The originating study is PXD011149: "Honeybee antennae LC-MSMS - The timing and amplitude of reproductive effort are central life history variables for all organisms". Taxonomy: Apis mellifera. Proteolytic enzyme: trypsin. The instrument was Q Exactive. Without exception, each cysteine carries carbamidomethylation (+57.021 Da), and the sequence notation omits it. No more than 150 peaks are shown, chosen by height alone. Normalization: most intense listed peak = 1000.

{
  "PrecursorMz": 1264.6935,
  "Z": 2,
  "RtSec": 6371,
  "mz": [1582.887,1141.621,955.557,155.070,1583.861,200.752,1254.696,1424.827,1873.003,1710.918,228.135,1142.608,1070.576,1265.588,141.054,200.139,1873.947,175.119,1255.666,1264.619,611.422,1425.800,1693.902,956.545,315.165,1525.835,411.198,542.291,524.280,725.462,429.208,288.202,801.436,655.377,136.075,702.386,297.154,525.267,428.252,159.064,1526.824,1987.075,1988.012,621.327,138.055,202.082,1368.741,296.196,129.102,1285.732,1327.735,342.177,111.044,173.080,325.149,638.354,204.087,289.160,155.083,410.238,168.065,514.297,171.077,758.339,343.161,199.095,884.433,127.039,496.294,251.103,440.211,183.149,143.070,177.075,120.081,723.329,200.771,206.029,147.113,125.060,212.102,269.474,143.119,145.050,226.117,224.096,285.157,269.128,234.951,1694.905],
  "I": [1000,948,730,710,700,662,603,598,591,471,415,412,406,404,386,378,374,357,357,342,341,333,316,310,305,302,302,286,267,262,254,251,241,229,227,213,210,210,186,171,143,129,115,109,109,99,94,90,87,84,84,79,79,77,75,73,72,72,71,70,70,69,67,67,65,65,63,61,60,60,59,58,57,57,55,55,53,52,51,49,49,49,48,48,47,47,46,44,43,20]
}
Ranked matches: {"NINSLLYQGTGLIADTENPLILR": "99%"}
Modifications: none | Chemical formula: C112H186N30O36 | Calculated monoisotopic mass: 2527.3646 Da | Explained intensity: 57% | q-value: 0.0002 | Protein match: Dolichyl-diphosphooligosaccharide--protein glycosyltransferase 48 kDa subunit (552051, A0A7M7IM62) | Position in protein: 167-189 | Taxon: Apis mellifera | Residues the ladder does not order: N1-I2, G11-L12, T16-E17, P19-I21
What each peak is:
mz,ion
136.075,Y immonium
175.119,y1
200.139,a2
202.082,int NS
212.102,int NP
228.135,b2
288.202,y2
297.154,int INS-18
315.165,int INS
325.149,b3-17
342.177,b3
411.198,b4-18
428.252,int INSL
429.208,b4
514.297,a5
524.280,b5-18
525.267,b5-17
542.291,b5
611.422,y5
638.354,b6-17
655.377,b6
725.462,y6
955.557,y8
1070.576,y9
1141.621,y10
1142.608,y21-17^2
1254.696,y11
1255.666,precursor-18^2
1424.827,y13
1525.835,y14
1582.887,y15
1693.902,y16-17
1694.905,y16-17 isotope
1710.918,y16
1987.075,y18